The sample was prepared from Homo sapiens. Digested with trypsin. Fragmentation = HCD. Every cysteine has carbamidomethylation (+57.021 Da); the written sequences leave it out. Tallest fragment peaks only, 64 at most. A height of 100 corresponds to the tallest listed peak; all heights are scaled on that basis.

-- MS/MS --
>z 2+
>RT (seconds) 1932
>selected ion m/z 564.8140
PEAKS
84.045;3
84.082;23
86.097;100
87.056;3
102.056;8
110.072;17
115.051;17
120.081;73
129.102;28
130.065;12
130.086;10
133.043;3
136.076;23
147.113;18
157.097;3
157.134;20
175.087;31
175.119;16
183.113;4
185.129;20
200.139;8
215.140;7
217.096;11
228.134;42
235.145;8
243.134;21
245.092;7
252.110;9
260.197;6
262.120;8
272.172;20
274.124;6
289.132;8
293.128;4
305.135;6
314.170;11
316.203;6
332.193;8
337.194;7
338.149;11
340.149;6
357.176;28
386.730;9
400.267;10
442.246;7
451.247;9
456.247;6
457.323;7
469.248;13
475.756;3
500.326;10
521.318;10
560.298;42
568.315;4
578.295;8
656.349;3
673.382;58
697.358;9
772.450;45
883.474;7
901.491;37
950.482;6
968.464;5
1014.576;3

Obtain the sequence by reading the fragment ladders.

From precursor m/z 564.8140 and charge 2+, the neutral mass comes to 1127.613 Da.

Starting from water plus a proton (19.018), the y series reads from the C-terminus:
y1 175.119: +156.101 = R
y2 272.172: +97.053 = P
y3 400.267: +128.095 = K
y4 560.298: +160.031 = C(+57.02)
y5 673.382: +113.084 = L/I
y6 772.450: +99.068 = V
y7 901.491: +129.041 = E
y8 1014.576: +113.085 = L/I
Delta (MH+ - last y): 114.04 = possibly N, or G + G

b-ion ladder, read starting at the N-terminus, from a single proton (1.007):
b? 115.051: +114.044 = possibly N, or G + G
b? 228.134: +113.083 = L/I
b? 357.176: +129.042 = E
b? 456.247: +99.071 = V

Sequence with mass gaps: {114.044}LEVLCKPR. Any L could be I.

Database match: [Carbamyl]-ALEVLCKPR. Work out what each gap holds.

The gap of 114.044 is [Carbamyl]-A, calculated 114.043.
Peptide mass: 1127.612 Da (calculated).

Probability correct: 0.99
Peak labels: imm. E-H2O = 84.05, imm. K-NH3 = 84.08, imm. L/I = 86.10, a1 = 87.06, imm. E = 102.06, b1 = 115.05, imm. C(cam) = 133.04, y1 = 175.12, a2 = 200.14, int LE-CO = 215.14, b2 = 228.13, int LE = 243.13, y2 = 272.17, int LC = 274.12, int CK = 289.13, y5++ = 337.19, b3 = 357.18, y6++ = 386.73, y3 = 400.27, y7-H2O++ = 442.25, y7++ = 451.25, b4 = 456.25, b8-NH3++ = 469.25, y4 = 560.30, y5-NH3 = 656.35, y5 = 673.38, y6 = 772.45, y7-H2O = 883.47, y7 = 901.49, y8 = 1014.58